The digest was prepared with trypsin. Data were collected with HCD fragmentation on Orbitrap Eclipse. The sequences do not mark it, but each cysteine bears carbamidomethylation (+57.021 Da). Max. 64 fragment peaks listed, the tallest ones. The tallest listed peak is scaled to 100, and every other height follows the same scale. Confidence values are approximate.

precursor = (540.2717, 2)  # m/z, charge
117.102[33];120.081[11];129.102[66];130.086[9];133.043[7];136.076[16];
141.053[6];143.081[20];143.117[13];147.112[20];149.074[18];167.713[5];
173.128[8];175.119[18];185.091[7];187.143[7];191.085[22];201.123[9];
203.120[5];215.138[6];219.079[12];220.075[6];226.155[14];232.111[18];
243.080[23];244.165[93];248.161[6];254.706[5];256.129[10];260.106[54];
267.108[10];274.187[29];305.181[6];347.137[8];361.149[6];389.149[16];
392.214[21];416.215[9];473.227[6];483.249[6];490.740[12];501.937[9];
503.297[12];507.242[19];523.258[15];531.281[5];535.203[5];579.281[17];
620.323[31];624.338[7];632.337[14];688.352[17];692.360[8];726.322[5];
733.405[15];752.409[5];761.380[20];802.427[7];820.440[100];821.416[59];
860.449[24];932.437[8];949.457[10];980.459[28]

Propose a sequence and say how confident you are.
VCSLIDSGTK
P(correct): 99%
Other candidates: none close

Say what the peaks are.
* 147.112 = y1
* 248.161 = y2
* 305.181 = y3
* 392.214 = y4
* 507.242 = y5
* 620.323 = y6
* 733.405 = y7
* 820.440 = y8
* 980.459 = y9
* 490.740 = y9^2
* 260.106 = b2
* 347.137 = b3
* 129.102 = y1-H2O
* 130.086 = y1-NH3
* 802.427 = y8-H2O
* 232.111 = a2
* 133.043 = imm. C(cam)
Likely interfering peptide: MQELYGDPK/2 at m/z 540.75, with y2 244.165, b3 389.149, y4 416.215, y6 692.360, y8 949.457